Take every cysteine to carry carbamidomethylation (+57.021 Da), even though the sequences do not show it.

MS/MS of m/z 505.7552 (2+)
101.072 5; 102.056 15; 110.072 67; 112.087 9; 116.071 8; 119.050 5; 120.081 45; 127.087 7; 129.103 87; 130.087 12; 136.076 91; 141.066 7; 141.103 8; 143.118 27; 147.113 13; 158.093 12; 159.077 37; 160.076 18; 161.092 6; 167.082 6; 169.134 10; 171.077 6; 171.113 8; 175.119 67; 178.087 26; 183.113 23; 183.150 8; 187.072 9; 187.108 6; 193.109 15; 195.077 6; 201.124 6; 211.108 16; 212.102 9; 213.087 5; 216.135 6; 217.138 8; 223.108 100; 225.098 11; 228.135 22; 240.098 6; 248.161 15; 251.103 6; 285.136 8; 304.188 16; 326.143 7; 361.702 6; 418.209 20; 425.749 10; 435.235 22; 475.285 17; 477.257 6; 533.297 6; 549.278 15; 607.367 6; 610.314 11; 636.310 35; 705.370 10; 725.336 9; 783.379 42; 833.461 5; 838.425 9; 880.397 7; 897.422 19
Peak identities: [(175.119, "y1 +R"), (435.235, "y3 +PY"), (549.278, "y4 +N"), (636.310, "y5 +S"), (783.379, "y6 +F"), (897.422, "y7 +N"), (228.135, "b2 +LN"), (158.093, "y1-NH3"), (418.209, "y3-NH3"), (880.397, "y7-NH3"), (211.108, "b2-NH3"), (112.087, "imm R-NH3"), (120.081, "imm F"), (136.076, "imm Y")]
Likeliest peptide: LNFSNPYR
Match confidence: 99%
Elemental formula: C46H67N13O13; Precursor mass error: -2.3 ppm; Bonds covered: 6 of 7; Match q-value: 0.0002; Source protein: Ferrochelatase (NCU08291, Q7SA94); Position in protein: 288-295; Residues whose order the peaks leave open: P6-Y7

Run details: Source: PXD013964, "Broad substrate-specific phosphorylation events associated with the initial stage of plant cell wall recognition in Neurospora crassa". The sample analysed here came from Neurospora crassa. Protein digestion was performed with trypsin. Analysis was carried out on Q Exactive.